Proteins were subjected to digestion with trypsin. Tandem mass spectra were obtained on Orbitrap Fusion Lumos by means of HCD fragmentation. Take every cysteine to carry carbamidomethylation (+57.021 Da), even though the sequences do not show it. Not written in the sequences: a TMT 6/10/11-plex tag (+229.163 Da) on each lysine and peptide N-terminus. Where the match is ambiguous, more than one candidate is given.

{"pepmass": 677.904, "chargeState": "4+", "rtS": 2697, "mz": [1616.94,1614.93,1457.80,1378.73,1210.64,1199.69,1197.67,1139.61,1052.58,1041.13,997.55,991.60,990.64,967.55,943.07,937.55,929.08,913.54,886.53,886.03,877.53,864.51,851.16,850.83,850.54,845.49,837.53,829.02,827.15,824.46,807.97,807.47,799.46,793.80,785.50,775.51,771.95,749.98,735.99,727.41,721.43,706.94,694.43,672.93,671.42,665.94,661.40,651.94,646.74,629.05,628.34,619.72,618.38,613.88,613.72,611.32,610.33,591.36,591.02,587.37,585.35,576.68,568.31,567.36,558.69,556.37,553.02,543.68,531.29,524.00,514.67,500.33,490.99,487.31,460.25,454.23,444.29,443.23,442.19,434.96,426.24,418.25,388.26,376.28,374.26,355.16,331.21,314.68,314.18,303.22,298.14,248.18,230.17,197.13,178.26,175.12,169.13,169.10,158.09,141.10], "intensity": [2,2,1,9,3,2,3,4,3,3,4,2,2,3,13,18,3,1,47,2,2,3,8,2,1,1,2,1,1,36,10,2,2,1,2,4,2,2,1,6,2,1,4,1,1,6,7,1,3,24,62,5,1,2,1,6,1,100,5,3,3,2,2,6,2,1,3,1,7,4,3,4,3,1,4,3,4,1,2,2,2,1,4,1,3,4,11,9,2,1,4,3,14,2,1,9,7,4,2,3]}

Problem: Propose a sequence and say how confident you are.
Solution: TSKPTKPAASDLPVPAEGVR
Confidence in the match: 99%

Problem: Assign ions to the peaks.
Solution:
175.12 → y1
331.21 → y3
460.25 → y4
531.29 → y5
628.34 → y6
314.68 → y6^2
727.41 → y7
824.46 → y8
937.55 → y9
1052.58 → y10
1139.61 → y11
1210.64 → y12
1378.73 → y14
967.55 → y17^2
418.25 → b2
775.51 → b3
388.26 → b3^2
487.31 → b5^2
665.94 → b6^2
444.29 → b6^3
749.98 → b8^2
500.33 → b8^3
785.50 → b9^2
524.00 → b9^3
829.02 → b10^2
553.02 → b10^3
886.53 → b11^2
591.36 → b11^3
943.07 → b12^2
629.05 → b12^3
991.60 → b13^2
661.40 → b13^3
1041.13 → b14^2
694.43 → b14^3
158.09 → y1-NH3
314.18 → y3-NH3
443.23 → y4-NH3
610.33 → y6-H2O
611.32 → y6-NH3
877.53 → b11-H2O^2
303.22 → a1
141.10 → internal PA-CO
169.10 → internal PA
169.13 → internal PV-CO
197.13 → internal PV
298.14 → internal PAE
355.16 → internal PAEG
442.19 → internal PAASD
454.23 → internal PAEGV
556.37 → internal KPT
230.17 → tag ion